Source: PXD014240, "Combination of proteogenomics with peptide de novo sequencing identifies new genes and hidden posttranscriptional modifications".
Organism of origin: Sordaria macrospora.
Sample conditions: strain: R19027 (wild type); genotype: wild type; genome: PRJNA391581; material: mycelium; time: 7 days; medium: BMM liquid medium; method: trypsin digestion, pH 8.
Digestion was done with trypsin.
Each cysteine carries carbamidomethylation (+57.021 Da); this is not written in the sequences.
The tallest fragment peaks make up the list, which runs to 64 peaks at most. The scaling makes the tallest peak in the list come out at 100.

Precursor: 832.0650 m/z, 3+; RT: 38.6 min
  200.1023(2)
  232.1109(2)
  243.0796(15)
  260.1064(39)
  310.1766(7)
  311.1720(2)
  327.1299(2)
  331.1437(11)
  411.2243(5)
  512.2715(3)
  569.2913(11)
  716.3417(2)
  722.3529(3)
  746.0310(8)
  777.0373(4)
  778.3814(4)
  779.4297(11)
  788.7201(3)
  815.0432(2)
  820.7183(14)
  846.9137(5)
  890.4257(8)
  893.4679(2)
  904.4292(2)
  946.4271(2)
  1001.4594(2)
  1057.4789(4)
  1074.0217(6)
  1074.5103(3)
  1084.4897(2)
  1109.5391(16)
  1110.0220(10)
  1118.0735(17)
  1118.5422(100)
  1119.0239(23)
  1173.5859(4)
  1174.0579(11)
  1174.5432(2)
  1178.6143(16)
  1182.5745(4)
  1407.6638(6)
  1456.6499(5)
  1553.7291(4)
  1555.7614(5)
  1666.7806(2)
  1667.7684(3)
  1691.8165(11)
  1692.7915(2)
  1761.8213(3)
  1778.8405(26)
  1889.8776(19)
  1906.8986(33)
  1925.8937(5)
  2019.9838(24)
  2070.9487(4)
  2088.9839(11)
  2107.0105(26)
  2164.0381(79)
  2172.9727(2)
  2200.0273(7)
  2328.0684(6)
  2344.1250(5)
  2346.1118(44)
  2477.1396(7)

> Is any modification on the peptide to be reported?
No, none to report.

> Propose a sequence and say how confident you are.
MQAGSLQSHFNDRENPLGTTYK
Match probability: 0.99

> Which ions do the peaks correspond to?
200.10 = int. QA; 232.11 = a2; 243.08 = b2-NH3; 260.11 = b2; 310.18 = y2; 331.14 = b3; 411.22 = y3; 512.27 = y4; 569.29 = y5; 716.34 = b7; 779.43 = y7; 893.47 = y8; 1074.02 = y19-NH3++; 1084.49 = b20-NH3++; 1109.54 = y20-NH3++; 1174.54 = b21++; 1178.61 = y10; 1691.82 = y14; 1761.82 = y15-NH3; 1778.84 = y15; 1889.88 = y16-NH3; 1906.90 = y16; 1925.89 = b17; 2019.98 = y17; 2107.01 = y18; 2164.04 = y19; 2346.11 = y21-NH3

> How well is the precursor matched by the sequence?
The m/z should be 832.0642 in theory, so the error is +1.0 ppm.